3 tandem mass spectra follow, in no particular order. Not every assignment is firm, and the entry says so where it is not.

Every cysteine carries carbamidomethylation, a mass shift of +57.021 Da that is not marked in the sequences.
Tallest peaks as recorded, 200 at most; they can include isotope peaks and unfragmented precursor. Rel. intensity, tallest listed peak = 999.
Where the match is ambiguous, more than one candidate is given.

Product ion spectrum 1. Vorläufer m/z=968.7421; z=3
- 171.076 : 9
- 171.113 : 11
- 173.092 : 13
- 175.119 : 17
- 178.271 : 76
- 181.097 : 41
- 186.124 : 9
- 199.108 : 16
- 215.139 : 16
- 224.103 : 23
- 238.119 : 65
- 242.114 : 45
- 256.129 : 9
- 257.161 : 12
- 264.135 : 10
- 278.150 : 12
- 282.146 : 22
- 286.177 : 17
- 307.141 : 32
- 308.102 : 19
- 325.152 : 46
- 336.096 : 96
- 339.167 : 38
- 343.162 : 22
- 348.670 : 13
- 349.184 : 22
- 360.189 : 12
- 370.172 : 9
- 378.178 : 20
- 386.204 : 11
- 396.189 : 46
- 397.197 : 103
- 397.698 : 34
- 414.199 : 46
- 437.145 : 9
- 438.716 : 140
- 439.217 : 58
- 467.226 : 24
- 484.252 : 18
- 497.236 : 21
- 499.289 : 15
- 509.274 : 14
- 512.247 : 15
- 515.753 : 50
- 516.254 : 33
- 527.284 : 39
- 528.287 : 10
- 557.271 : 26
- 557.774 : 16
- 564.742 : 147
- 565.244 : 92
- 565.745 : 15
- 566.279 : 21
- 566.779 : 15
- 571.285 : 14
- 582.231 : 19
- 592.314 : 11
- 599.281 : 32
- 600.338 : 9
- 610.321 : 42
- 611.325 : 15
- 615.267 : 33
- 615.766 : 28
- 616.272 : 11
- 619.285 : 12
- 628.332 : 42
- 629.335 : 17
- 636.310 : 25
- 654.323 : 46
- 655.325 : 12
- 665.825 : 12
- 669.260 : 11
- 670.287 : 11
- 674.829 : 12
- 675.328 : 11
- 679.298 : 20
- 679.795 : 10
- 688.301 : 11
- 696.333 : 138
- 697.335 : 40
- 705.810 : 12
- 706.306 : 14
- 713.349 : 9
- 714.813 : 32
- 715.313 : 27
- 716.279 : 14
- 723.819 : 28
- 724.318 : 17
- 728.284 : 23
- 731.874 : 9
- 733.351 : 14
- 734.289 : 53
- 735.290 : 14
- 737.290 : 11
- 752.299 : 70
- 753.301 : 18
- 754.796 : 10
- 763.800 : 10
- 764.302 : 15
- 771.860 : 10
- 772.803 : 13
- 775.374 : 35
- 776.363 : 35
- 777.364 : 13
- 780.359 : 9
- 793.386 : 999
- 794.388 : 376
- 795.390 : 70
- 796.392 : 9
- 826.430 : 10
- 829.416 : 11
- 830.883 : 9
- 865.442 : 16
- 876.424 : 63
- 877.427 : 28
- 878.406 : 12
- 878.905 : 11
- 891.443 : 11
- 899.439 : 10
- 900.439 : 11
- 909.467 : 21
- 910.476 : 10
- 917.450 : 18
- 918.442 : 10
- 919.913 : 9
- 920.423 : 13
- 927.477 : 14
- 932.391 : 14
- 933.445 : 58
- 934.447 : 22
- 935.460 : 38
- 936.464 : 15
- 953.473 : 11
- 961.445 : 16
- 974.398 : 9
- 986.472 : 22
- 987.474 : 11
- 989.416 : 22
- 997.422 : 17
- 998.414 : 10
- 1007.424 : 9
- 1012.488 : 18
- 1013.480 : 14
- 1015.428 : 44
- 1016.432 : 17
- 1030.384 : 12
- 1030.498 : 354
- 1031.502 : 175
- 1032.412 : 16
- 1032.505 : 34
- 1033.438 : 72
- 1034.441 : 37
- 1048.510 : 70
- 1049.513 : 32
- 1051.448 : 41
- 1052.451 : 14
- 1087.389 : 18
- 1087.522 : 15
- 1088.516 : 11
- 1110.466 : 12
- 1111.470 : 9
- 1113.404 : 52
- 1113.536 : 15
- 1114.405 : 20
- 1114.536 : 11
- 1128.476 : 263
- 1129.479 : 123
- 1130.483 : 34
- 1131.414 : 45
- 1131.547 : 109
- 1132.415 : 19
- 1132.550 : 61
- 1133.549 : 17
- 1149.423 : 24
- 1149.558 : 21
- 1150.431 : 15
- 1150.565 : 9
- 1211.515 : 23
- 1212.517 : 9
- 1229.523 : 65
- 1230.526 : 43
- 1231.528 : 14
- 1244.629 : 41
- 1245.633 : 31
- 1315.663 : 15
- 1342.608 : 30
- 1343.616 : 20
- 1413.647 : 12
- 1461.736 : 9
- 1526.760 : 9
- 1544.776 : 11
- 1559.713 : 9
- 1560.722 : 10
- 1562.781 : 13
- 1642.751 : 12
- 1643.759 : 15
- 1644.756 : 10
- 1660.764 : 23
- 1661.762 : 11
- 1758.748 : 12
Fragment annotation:
int(PT-CO) 171.113
int(TA) 173.092
y1+ 175.119
int(PT-H2O) 181.097
int(GK) 186.124
int(PT) 199.108
int(IT) 215.139
int(PGS-H2O) 224.103
int(TPG-H2O) 238.119
int(PGS) 242.114
int(TPG) 256.129
b3+ 257.161
int(PPS-H2O) 264.135
int(PPS) 282.146
int(TAI) 286.177
int(PGT(+79.97)) 336.096
int(TPGS) 343.162
y6++ 348.670
y3+ 349.184
y7++ 397.197
y7++ isotope 397.698
int(PGSTA) 414.199
int(TPGT(+79.97)) 437.145
y8-H3PO4++ 438.716
y8-H3PO4++ isotope 439.217
y9-H3PO4++ 467.226
b6-H3PO4+ 484.252
y4+ 512.247
y10-H3PO4++ 515.753
y10-H3PO4++ isotope 516.254
int(PGSTAI) 527.284
int(PGSTAI) isotope 528.287
y10++ 564.742
y10++ isotope 565.244
y10++ 2nd isotope 565.745
y11-H3PO4++ 566.279
y11-H3PO4++ isotope 566.779
b7-H3PO4+ 571.285
b6+ 582.231
y5+ 599.281
y11++ 615.267
y11++ isotope 615.766
y11++ 2nd isotope 616.272
b7+ 669.260
y6+ 696.333
y6+ isotope 697.335
b15-H2O++ 737.290
b8-H3PO4+ 752.299
b8-H3PO4+ isotope 753.301
b16-H2O++ 772.803
y7-H2O+ 775.374
y7-NH3+ 776.363
y7-NH3+ isotope 777.364
y7+ 793.386
y7+ isotope 794.388
y7+ 2nd isotope 795.390
y7+ 3rd isotope 796.392
y17-H3PO4++ 829.416
y8-H3PO4+ 876.424
y8-H3PO4+ isotope 877.427
y17++ 878.406
y17++ isotope 878.905
y18-NH3++ 920.423
y9-H3PO4+ 933.445
y9-H3PO4+ isotope 934.447
y8+ 974.398
y10-H3PO4+ 1030.498
y10-H3PO4+ isotope 1031.502
y10-H3PO4+ 2nd isotope 1032.505
b11-H3PO4+ 1051.448
b11-H3PO4+ isotope 1052.451
y10-H2O+ 1110.466
y10-H2O+ isotope 1111.470
y10+ 1128.476
y10+ isotope 1129.479
y10+ 2nd isotope 1130.483
b11-H2O+ 1131.414
y11-H3PO4+ 1131.547
b11-H2O+ isotope 1132.415
y11-H3PO4+ isotope 1132.550
y11-H3PO4+ 2nd isotope 1133.549
b11+ 1149.423
b11+ isotope 1150.431
y11-H2O+ 1211.515
y11-H2O+ isotope 1212.517
y11+ 1229.523
y11+ isotope 1230.526
y11+ 2nd isotope 1231.528
y12-H3PO4+ 1244.629
y12-H3PO4+ isotope 1245.633
y13-H3PO4+ 1315.663
y12+ 1342.608
y12+ isotope 1343.616
y13+ 1413.647
b18-H2O+ 1758.748
Call: AGKS(+79.97)GTST(+79.97)PTTPGSTAITPGT(+79.97)PPSYSSR [more likely than not, 65%]; or AGKSGTS(+79.97)T(+79.97)PTTPGSTAITPGT(+79.97)PPSYSSR [less likely, 15%]; or AGKS(+79.97)GTSTPTT(+79.97)PGSTAITPGT(+79.97)PPSYSSR [less likely, 5%]; or AGKS(+79.97)GTS(+79.97)TPTTPGSTAITPGT(+79.97)PPSYSSR [less likely, 5%]

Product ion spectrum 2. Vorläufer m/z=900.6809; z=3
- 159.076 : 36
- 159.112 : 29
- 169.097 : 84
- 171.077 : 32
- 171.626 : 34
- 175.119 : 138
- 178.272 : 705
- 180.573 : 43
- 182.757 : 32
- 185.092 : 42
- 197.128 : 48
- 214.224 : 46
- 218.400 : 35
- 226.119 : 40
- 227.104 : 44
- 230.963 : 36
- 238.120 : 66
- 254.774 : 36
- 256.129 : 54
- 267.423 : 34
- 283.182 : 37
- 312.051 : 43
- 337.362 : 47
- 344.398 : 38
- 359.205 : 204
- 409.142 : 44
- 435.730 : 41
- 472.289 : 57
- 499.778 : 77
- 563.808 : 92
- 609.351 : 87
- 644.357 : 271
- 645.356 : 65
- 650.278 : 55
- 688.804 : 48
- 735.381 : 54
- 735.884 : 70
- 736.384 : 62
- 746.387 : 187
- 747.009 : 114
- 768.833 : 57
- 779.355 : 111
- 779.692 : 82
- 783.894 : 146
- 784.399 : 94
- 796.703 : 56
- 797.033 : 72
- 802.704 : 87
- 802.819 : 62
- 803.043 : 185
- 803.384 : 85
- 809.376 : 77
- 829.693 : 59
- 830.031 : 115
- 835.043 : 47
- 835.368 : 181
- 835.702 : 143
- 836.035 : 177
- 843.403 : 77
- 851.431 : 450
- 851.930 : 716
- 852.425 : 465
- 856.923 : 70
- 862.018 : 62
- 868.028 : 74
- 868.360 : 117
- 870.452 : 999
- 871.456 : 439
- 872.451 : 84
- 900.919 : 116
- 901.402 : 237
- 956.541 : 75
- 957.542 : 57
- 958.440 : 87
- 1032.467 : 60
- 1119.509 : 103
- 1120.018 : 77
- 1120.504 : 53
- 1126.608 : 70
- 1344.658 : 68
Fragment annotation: no assignments
Call: unidentified

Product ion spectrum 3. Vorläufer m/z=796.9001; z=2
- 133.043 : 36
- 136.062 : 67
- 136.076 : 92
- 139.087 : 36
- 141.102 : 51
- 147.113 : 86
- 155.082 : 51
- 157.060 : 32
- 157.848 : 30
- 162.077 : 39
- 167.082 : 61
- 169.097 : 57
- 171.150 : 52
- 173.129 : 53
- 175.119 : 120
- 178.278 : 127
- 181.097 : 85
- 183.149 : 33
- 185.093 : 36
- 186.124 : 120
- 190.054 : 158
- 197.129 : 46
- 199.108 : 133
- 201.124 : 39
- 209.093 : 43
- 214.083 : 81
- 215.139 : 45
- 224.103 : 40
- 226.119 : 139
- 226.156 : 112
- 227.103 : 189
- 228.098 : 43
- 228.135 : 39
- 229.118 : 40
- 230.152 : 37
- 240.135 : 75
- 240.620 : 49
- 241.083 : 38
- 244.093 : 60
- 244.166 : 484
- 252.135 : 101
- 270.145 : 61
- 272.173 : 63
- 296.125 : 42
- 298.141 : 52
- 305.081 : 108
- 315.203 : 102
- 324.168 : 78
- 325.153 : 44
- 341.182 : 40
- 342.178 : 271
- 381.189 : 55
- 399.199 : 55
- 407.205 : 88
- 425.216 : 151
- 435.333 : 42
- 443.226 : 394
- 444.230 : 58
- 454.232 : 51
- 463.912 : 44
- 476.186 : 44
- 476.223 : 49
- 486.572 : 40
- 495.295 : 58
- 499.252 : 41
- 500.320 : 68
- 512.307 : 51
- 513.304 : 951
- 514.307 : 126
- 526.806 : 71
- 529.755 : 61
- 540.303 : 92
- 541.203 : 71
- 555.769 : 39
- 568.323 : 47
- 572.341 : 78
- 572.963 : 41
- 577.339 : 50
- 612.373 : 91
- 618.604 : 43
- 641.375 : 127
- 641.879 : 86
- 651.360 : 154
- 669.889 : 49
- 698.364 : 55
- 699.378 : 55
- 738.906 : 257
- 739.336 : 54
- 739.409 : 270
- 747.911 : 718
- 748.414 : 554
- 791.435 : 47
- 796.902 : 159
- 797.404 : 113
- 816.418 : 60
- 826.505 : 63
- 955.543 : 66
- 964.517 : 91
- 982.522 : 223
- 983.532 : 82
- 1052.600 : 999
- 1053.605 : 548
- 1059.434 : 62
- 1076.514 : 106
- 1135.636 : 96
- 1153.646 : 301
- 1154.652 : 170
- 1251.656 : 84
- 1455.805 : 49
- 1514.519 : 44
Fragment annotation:
int(AP-CO) 141.102
y1+ 147.113
b2-H3PO4+ 157.060
int(AP) 169.097
int(TP-H2O) 181.097
int(GK) 186.124
int(VP) 197.129
int(TP) 199.108
int(PE-H2O) 209.093
b3-H3PO4+ 214.083
int(TL) 215.139
y2-H2O+ 226.156
int(PE) 227.103
int(KT) 230.152
y2+ 244.166
int(PTA-H2O) 252.135
int(PTA) 270.145
y3+ 315.203
b4-H3PO4+ 342.178
b5-H3PO4+ 443.226
b5-H3PO4+ isotope 444.230
y5-H2O+ 495.295
y5+ 513.304
y5+ isotope 514.307
y10++ 526.806
int(PETLV) 540.303
b5+ 541.203
y11-H2O++ 568.323
y6+ 612.373
y12++ 641.375
y12++ isotope 641.879
y13++ 669.889
prec-H3PO4++ 747.911
prec-H3PO4++ isotope 748.414
prec++ 796.902
prec++ isotope 797.404
y8+ 826.505
y9+ 955.543
b10-H3PO4+ 982.522
b10-H3PO4+ isotope 983.532
y10+ 1052.600
y10+ isotope 1053.605
y11-H2O+ 1135.636
y11+ 1153.646
y11+ isotope 1154.652
b13-H3PO4+ 1251.656
Call: S(+79.97)SGKTPETLVPTAPK [more likely than not, 80%]; or SS(+79.97)GKTPETLVPTAPK [less likely, 15%]

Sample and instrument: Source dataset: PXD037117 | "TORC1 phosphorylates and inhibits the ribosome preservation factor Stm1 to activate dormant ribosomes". Species listed for the study: Saccharomyces cerevisiae and Homo sapiens. MS used: Orbitrap Fusion Lumos.